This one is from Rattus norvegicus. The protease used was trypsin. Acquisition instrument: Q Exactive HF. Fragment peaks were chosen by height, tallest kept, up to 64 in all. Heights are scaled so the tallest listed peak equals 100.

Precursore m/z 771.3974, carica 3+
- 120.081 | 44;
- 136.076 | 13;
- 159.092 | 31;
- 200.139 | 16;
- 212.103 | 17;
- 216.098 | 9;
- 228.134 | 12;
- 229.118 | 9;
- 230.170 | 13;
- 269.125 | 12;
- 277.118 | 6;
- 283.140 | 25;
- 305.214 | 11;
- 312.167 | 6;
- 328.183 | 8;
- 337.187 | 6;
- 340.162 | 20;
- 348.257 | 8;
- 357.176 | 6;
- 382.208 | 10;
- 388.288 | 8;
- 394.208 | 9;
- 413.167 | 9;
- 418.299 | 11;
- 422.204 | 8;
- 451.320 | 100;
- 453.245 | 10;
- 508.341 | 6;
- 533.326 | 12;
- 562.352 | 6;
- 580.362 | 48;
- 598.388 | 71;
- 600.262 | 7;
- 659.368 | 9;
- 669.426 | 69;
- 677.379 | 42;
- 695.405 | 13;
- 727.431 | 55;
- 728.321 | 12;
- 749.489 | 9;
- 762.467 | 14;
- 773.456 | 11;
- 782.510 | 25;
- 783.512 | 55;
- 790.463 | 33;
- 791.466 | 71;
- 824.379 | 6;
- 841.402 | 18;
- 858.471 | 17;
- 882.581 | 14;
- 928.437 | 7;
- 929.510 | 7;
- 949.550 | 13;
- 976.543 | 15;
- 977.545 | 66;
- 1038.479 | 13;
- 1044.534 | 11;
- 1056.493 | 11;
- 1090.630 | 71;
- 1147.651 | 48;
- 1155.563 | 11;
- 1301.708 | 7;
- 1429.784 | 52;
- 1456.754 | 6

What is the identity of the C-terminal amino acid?
Lysine [K].

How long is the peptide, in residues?
It contains 17 residues.

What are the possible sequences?
NLDQEQLSQVLDAMFEK(+304.21) (99%)

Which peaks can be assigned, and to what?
[(120.081, "Imm-F"), (200.139, "a2"), (228.134, "b2"), (305.214, "cleaved tag"), (357.176, "internal LDQ"), (451.320, "y1"), (562.352, "y2-H2O"), (580.362, "y2"), (600.262, "b5"), (727.431, "y3"), (728.321, "b6"), (824.379, "b7-NH3"), (841.402, "b7"), (858.471, "y4"), (928.437, "b8"), (929.510, "y5"), (1038.479, "b9-H2O"), (1044.534, "y6"), (1056.493, "b9"), (1155.563, "b10")]

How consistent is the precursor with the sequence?
The deviation from the calculated m/z of 771.3970 is +0.6 ppm.

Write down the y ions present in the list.
y1, y2, y3, y4, y5 and y6.

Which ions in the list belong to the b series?
b2, b5, b6, b7, b8, b9 and b10.